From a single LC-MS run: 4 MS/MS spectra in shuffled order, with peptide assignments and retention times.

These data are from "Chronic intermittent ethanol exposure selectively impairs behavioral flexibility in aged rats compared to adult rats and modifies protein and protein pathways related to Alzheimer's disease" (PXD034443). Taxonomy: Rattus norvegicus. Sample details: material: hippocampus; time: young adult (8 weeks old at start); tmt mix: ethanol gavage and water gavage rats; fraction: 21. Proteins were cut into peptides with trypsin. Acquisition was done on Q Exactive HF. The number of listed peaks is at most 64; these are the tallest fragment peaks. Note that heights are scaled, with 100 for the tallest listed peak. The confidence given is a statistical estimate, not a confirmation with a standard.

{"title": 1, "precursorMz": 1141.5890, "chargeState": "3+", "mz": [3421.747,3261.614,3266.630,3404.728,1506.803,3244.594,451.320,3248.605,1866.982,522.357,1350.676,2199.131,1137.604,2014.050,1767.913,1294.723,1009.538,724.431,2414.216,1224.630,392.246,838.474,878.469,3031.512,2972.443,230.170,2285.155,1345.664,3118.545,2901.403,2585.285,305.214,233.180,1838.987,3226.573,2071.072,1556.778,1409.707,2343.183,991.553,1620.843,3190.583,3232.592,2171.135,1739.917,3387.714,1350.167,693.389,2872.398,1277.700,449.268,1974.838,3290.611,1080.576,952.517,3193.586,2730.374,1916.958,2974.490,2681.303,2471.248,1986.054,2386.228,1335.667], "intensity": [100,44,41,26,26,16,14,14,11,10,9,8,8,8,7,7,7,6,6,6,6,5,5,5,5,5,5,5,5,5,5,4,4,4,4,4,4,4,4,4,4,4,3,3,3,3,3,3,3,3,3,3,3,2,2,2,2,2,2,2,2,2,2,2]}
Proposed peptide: (tmtpro)-SGPFGQIFRPDNFVFGQSGAGNNW(ox)AK(tmtpro)
Assignment confidence: 90%
Alternative assignments: none in contention
Ion assignments:
- 1506.803: b11
- 451.320: y1
- 1866.982: b14
- 522.357: y2
- 1350.676: b23²⁺ isotope
- 2199.131: b17
- 1137.604: y8
- 2014.050: b15
- 1767.913: b13
- 1294.723: b9
- 1009.538: y6
- 724.431: y3
- 2414.216: b20
- 1224.630: y9
- 392.246: b1
- 838.474: y4
- 878.469: b6
- 3031.512: y25
- 2972.443: b25
- 2285.155: y18
- 2901.403: b24
- 2585.285: b22
- 305.214: intact tag
- 1838.987: a14
- 2071.072: b16
- 1556.778: y12
- 1409.707: y11
- 2343.183: b19
- 991.553: b7
- 1620.843: b12
- 2171.135: a17
- 1739.917: a13
- 1350.167: b23²⁺
- 693.389: b4
- 1277.700: b9-NH3
- 449.268: b2
- 1080.576: y7
- 952.517: y5
- 2730.374: y22
- 1916.958: y15
- 2974.490: y24
- 2681.303: b23-H2O
- 2471.248: b21
- 1986.054: a15
- 2386.228: a20
- 1335.667: y10-NH3
tR = 87.9 min

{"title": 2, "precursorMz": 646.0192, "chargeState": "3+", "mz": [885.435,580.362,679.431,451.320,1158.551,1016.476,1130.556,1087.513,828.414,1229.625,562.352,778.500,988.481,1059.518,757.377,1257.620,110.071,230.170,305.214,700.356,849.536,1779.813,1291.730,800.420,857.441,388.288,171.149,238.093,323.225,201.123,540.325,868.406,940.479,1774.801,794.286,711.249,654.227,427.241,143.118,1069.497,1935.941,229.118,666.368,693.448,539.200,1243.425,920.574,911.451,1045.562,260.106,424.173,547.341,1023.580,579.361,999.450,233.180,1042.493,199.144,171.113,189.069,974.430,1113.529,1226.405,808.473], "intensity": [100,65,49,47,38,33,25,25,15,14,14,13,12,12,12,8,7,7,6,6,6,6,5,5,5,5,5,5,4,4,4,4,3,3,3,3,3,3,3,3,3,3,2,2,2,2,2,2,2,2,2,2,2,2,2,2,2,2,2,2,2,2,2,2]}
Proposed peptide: RAAQLC(cam)GAGMAAVVEK(tmtpro)
Assignment confidence: 99%
Alternative assignments: none in contention
Ion assignments:
- 885.435: b9
- 580.362: y2
- 679.431: y3
- 451.320: y1
- 1158.551: b12
- 1016.476: b10
- 1130.556: a12
- 1087.513: b11
- 828.414: b8
- 1229.625: a13
- 562.352: y2-H2O
- 778.500: y4
- 988.481: a10
- 1059.518: a11
- 757.377: b7
- 1257.620: b13
- 305.214: intact tag
- 700.356: b6
- 849.536: y5
- 800.420: a8
- 857.441: a9
- 171.149: VV-CO internal
- 201.123: VE-CO internal
- 540.325: b5
- 868.406: b9-NH3
- 427.241: b4
- 143.118: AV-CO internal
- 1069.497: b11-H2O
- 229.118: VE internal
- 920.574: y6
- 260.106: AGM internal
- 999.450: b10-NH3
- 199.144: VV internal
- 171.113: AV internal
- 189.069: GM internal
tR = 47.0 min

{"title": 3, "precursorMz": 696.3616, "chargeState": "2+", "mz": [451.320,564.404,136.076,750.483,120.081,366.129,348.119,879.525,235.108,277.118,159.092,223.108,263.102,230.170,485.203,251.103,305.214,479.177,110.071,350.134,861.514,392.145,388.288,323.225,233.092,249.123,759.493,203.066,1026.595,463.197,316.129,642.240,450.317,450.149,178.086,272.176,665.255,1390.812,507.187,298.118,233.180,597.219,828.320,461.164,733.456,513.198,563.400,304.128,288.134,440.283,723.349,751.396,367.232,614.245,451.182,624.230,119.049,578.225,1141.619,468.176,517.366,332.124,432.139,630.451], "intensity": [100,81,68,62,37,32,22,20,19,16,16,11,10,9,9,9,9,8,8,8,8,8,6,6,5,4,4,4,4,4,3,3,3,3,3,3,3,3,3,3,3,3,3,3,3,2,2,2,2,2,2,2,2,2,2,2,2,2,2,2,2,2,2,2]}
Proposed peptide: YSDFEWLK(tmtpro)
Assignment confidence: 99%
Alternative assignments: none in contention
Ion assignments:
- 451.320: y1
- 564.404: y2
- 136.076: immonium Y
- 750.483: y3
- 120.081: immonium F
- 366.129: b3
- 348.119: b3-H2O
- 879.525: y4
- 235.108: DF-CO internal
- 277.118: FE internal
- 159.092: immonium W
- 223.108: a2
- 263.102: DF internal
- 485.203: a4
- 251.103: b2
- 305.214: intact tag
- 479.177: SDFE internal
- 350.134: SDF internal
- 861.514: y4-H2O
- 392.145: DFE internal
- 233.092: b2-H2O
- 249.123: FE-CO internal
- 203.066: SD internal
- 1026.595: y5
- 463.197: FEW internal
- 316.129: EW internal
- 642.240: b5
- 298.118: EW-H2O internal
- 828.320: b6
- 733.456: y3-NH3
- 513.198: b4
- 288.134: EW-CO internal
- 614.245: a5
- 624.230: b5-H2O
- 578.225: DFEW internal
- 1141.619: y6
- 332.124: SDF-H2O internal
tR = 74.2 min

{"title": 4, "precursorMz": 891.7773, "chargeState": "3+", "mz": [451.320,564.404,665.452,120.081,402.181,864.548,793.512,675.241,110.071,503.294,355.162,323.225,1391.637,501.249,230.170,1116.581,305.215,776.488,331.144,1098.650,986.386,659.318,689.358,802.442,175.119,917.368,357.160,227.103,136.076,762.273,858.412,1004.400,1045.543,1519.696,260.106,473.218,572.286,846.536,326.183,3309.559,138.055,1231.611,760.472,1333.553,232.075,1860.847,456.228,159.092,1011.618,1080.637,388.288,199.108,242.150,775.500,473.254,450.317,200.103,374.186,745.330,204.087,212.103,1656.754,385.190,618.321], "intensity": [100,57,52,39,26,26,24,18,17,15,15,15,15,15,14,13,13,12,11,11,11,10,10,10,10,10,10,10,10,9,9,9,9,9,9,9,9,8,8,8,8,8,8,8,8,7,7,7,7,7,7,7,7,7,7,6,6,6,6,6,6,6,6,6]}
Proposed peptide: AGMAAVASPTSNC(cam)DLESFAQTLK(tmtpro)
Assignment confidence: 99%
Alternative assignments: none in contention
Ion assignments:
- 451.320: y1
- 564.404: y2
- 665.452: y3
- 120.081: immonium F
- 402.181: b5
- 864.548: y5
- 793.512: y4
- 675.241: PTSNC(cam)D internal
- 501.249: b6
- 305.215: intact tag
- 776.488: y4-NH3
- 331.144: b4
- 1098.650: y7
- 659.318: b8
- 260.106: b3
- 572.286: b7
- 846.536: y5-H2O
- 1333.553: b14
- 1011.618: y6
- 1080.637: y7-H2O
- 199.108: PT internal
- 242.150: AAV internal
- 775.500: y4-H2O
- 473.254: a6
- 200.103: AQ internal
- 374.186: a5
tR = 83.3 min